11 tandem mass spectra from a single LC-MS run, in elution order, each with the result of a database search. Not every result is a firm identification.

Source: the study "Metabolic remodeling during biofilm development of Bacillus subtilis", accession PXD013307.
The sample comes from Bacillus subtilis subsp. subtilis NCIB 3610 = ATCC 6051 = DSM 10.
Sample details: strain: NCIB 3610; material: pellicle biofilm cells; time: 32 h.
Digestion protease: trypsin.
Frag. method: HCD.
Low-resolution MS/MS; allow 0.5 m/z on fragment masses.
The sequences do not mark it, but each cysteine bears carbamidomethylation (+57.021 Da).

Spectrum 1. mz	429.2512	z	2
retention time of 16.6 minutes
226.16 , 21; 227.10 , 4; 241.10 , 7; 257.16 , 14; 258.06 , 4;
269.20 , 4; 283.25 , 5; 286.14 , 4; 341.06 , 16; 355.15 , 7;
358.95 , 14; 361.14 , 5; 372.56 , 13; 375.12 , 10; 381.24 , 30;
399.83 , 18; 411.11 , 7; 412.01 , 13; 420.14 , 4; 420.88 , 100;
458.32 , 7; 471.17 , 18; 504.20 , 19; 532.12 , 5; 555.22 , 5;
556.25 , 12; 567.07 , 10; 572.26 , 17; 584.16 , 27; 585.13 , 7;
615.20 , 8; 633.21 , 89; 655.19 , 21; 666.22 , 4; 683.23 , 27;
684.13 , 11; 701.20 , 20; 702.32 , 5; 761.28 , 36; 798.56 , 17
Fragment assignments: 458.32 (y4) | 572.26 (y5) | 701.20 (y6) | 286.14 (b2) | 399.83 (b3) | 471.17 (b4) | 584.16 (b5) | 683.23 (b6) | 555.22 (y5-NH3) | 567.07 (b5-NH3) | 666.22 (b6-NH3) | 420.14 (precursor-H2O^2) | 585.13 (b5 13C) | 684.13 (b6 13C) | 702.32 (y6 13C)
Interpretation: RENAIVR - 0.99
Modified residues: none
Cleavages seen: 6 of 6
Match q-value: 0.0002
Stretches of unproven order: none

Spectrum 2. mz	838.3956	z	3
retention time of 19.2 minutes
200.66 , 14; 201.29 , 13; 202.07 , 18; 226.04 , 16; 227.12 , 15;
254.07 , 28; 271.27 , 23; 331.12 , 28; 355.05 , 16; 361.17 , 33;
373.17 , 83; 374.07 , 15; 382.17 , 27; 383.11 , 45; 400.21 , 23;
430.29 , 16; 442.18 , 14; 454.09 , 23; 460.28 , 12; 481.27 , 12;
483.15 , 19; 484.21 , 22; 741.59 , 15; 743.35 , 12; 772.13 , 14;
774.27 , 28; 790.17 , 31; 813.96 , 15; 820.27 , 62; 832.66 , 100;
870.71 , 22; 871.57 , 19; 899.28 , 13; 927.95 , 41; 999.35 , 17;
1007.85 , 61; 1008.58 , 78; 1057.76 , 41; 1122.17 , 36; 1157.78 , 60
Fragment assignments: 373.17 (y3) | 743.35 (y7) | 813.96 (y16^2) | 927.95 (y20^2) | 1007.85 (y21^2) | 1057.76 (y22^2) | 1122.17 (y23^2) | 1157.78 (y24^2) | 772.13 (y24^3) | 271.27 (b3) | 400.21 (b4) | 484.21 (y4-NH3) | 254.07 (b3-NH3) | 382.17 (b4-H2O) | 481.27 (b5-H2O) | 832.66 (precursor-H2O^3) | 374.07 (y3 13C)
Interpretation: QAAEVCGGGGGGRPDMAQAGGKQPEK - 0.90
Modified residues: only the fixed ones
Cleavages seen: 8 of 25
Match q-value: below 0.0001
Stretches of unproven order: Q1-A2, G11-A19, G20-Q23, P24-K26

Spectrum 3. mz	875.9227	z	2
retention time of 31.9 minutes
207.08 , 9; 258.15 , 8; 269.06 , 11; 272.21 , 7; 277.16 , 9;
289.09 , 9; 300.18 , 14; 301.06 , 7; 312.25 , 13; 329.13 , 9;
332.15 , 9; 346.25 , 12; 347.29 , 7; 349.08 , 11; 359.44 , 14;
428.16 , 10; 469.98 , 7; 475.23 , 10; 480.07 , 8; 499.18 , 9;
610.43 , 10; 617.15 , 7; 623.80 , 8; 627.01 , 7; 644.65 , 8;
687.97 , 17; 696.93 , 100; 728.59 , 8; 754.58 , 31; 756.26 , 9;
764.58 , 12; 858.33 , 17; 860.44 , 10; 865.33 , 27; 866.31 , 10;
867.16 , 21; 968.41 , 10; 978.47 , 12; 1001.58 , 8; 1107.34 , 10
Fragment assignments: 289.09 (y2) | 346.25 (y3) | 617.15 (y6) | 764.58 (y7) | 865.33 (y8) | 978.47 (y9) | 1107.34 (y10) | 696.93 (y12^2) | 754.58 (y13^2) | 272.21 (y2-NH3) | 329.13 (y3-NH3) | 428.16 (y4-NH3) | 499.18 (y5-NH3) | 469.98 (b5-H2O) | 627.01 (b6-NH3) | 756.26 (b7-NH3) | 867.16 (precursor-H2O^2) | 866.31 (y8 13C)
Interpretation: AGDDEREITFTAVGNR - 0.99
Modified residues: none
Cleavages seen: 9 of 15
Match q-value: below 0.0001
Stretches of unproven order: A1-D3, E5-R6, T11-V13, N15-R16

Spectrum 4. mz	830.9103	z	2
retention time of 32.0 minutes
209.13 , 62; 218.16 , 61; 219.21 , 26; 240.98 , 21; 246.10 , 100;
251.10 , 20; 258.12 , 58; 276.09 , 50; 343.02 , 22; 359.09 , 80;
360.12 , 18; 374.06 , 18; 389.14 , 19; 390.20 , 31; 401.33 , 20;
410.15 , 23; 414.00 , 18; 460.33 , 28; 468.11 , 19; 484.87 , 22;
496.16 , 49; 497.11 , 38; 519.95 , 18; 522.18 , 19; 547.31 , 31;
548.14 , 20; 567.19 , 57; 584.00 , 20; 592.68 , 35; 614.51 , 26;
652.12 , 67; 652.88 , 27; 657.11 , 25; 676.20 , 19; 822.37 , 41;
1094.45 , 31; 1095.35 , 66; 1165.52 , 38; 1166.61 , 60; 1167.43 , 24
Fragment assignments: 276.09 (y2) | 389.14 (y3) | 460.33 (y4) | 547.31 (y5) | 822.37 (y8) | 1094.45 (y12) | 1165.52 (y13) | 652.12 (y14^2) | 246.10 (b2) | 359.09 (b3) | 496.16 (b4) | 567.19 (b5) | 522.18 (b11^2) | 258.12 (y2-H2O) | 218.16 (a2) | 468.11 (a4) | 360.12 (b3 13C)
Interpretation: NMIHAGGGTFGASAIEK - 0.99
Modified residues: none
Cleavages seen: 10 of 16
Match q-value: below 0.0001
Stretches of unproven order: N1-M2, G6-T9, F10-G11, E16-K17

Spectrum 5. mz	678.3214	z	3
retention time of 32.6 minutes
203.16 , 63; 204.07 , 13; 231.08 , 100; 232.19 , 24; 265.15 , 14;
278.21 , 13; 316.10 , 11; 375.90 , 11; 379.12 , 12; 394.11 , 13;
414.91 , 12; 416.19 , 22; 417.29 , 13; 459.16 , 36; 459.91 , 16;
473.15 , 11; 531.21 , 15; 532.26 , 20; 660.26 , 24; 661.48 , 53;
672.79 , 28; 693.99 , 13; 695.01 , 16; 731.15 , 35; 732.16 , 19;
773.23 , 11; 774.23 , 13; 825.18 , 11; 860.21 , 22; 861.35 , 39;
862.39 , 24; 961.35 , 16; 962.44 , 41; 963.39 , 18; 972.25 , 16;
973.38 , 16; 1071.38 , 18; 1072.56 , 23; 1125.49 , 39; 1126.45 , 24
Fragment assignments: 278.21 (y2) | 379.12 (y3) | 825.18 (y7) | 972.25 (y8) | 1071.38 (y9) | 860.21 (y15^2) | 962.44 (b9) | 531.21 (b10^2) | 661.48 (b12-H2O^2) | 416.19 (a4) | 693.99 (y12-H2O^2 or y6) | 963.39 (b9 13C)
Interpretation: QADEGKHPVVFMAEDTMK - 0.90
Modified residues: none
Cleavages seen: 6 of 17
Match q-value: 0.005
Stretches of unproven order: Q1-D3, E4-V9, M12-D15, M17-K18

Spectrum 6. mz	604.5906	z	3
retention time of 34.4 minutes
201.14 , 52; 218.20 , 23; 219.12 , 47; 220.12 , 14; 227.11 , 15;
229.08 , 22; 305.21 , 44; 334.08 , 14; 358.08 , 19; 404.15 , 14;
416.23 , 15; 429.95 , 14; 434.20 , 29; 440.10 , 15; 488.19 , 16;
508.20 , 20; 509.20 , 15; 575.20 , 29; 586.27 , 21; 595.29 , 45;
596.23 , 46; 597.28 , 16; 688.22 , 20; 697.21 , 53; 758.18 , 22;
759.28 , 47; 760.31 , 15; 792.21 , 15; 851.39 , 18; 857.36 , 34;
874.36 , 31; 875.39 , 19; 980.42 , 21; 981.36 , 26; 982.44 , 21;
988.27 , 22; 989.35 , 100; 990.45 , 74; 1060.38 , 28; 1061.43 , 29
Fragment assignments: 697.21 (y6) | 857.36 (y7) | 404.15 (b3) | 792.21 (b7) | 1060.38 (y9-NH3) | 227.11 (b2-NH3)
Interpretation: DKCPFSGYCGGCYLK - 0.90
Modified residues: only the fixed ones
Cleavages seen: 4 of 14
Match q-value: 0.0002
Stretches of unproven order: D1-C3, P4-G7, G10-K15

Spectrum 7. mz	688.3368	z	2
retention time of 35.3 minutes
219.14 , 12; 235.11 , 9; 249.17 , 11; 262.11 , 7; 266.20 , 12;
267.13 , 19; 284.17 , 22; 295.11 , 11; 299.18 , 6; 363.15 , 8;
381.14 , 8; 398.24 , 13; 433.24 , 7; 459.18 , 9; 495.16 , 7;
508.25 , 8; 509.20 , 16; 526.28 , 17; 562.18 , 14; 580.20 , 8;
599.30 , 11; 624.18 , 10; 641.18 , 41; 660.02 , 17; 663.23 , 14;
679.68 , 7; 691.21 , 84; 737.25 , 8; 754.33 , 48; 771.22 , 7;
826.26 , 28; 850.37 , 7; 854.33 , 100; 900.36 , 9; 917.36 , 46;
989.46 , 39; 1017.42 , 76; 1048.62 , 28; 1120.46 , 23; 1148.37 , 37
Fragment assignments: 262.11 (y2) | 363.15 (y3) | 526.28 (y4) | 299.18 (y5^2) | 1120.46 (y9) | 850.37 (b7) | 508.25 (y4-H2O) | 509.20 (y4-NH3) | 580.20 (y5-NH3)
Interpretation: RVDNFFAYTDK - 0.90
Modified residues: none
Cleavages seen: 5 of 10
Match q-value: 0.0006
Stretches of unproven order: R1-V2, D3-F6, D10-K11

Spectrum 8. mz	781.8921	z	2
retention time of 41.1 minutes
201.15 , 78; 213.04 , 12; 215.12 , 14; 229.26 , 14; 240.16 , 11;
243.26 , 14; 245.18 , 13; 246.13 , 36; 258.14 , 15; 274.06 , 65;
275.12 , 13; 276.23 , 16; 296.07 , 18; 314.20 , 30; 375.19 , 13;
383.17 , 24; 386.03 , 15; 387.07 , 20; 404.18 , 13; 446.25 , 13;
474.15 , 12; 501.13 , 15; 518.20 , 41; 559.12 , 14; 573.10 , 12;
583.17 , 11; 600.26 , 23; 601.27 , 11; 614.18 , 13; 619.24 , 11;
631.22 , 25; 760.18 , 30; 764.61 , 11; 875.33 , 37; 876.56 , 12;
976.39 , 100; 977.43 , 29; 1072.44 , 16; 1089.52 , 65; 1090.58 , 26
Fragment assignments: 276.23 (y2) | 404.18 (y3) | 518.20 (y4) | 631.22 (y5) | 760.18 (y6) | 875.33 (y7) | 976.39 (y8) | 1089.52 (y9) | 201.15 (b2) | 314.20 (b3) | 474.15 (b4) | 258.14 (y2-H2O) | 387.07 (y3-NH3) | 501.13 (y4-NH3) | 614.18 (y5-NH3) | 1072.44 (y9-NH3) | 296.07 (b3-H2O) | 446.25 (a4) | 977.43 (y8 13C) | 1090.58 (y9 13C)
Interpretation: TVLCITDELNQEK - 0.99
Modified residues: only the fixed ones
Cleavages seen: 10 of 12
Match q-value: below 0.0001
Stretches of unproven order: T1-V2, E12-K13

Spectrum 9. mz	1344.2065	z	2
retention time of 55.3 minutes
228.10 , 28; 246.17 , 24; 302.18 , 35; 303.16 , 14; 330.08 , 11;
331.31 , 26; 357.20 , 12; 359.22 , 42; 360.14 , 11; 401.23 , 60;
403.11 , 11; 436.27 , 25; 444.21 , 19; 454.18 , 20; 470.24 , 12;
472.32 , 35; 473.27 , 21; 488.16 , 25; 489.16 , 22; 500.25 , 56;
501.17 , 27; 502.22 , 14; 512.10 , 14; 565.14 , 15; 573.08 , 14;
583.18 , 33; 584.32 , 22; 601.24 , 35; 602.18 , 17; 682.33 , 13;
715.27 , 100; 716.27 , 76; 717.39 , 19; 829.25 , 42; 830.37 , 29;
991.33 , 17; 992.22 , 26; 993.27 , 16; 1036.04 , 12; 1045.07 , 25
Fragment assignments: 331.31 (y3) | 715.27 (y7) | 991.33 (y9) | 246.17 (b3) | 359.22 (b4) | 472.32 (b5) | 601.24 (b6) | 228.10 (b3-H2O) | 454.18 (b5-H2O) | 444.21 (a5) | 360.14 (b4 13C) | 602.18 (b6 13C)
Interpretation: SSAILEPGM[Oxidation]VVTVEPGIYIPETGGVR - 0.90
Modified residues: oxidation on M9
Cleavages seen: 7 of 25
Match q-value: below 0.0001
Stretches of unproven order: S1-A3, P7-I17, Y18-I19, P20-G23, G24-R26

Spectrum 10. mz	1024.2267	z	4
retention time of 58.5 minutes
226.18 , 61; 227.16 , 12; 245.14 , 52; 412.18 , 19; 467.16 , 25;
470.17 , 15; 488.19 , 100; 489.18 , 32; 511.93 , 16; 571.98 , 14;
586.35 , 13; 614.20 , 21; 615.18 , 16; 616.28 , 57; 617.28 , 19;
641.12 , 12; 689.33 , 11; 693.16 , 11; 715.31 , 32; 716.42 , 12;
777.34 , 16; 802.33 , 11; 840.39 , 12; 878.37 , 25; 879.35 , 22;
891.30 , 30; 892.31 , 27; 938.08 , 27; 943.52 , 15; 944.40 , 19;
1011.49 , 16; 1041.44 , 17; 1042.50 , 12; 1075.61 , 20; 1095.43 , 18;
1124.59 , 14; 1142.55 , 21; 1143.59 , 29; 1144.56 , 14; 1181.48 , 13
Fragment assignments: 488.19 (y4) | 616.28 (y5) | 715.31 (y6) | 878.37 (y7) | 1041.44 (y8) | 1142.55 (y9) | 571.98 (y9^2) | 943.52 (y24^3) | 467.16 (b4) | 614.20 (b5) | 777.34 (b6) | 891.30 (b7) | 511.93 (b8^2) | 470.17 (y4-H2O) | 1124.59 (y9-H2O) | 489.18 (y4 13C) | 617.28 (y5 13C) | 716.42 (y6 13C) | 1042.50 (y8 13C)
Interpretation: SLEHFYNMPM[Oxidation]PQWGGDLNSLNFDEITYYVKPSER - 0.55 or SLEHFYNM[Oxidation]PMPQWGGDLNSLNFDEITYYVKPSER - 0.35

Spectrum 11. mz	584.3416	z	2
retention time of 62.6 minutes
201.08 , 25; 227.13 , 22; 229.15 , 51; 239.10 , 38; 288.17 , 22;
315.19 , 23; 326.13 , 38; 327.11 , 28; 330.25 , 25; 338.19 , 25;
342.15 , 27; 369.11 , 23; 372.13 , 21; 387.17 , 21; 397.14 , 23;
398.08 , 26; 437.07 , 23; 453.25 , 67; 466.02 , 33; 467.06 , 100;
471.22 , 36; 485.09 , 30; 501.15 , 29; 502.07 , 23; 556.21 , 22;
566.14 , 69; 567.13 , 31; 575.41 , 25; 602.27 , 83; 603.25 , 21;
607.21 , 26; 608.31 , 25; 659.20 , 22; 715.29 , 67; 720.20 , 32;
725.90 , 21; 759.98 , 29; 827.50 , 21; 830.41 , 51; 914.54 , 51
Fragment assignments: 288.17 (y2) | 387.17 (y3) | 501.15 (y4) | 602.27 (y5) | 715.29 (y6) | 830.41 (y7) | 338.19 (b3) | 453.25 (b4) | 566.14 (b5) | 369.11 (y3-H2O) | 575.41 (precursor-H2O^2) | 567.13 (b5 13C) | 603.25 (y5 13C)
Interpretation: [Gln->pyro-Glu]-QILDLTNVIR - 0.99
Modified residues: cyclisation to pyroglutamate on the N-terminus
Cleavages seen: 6 of 9
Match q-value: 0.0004
Stretches of unproven order: Q1-L3, I9-R10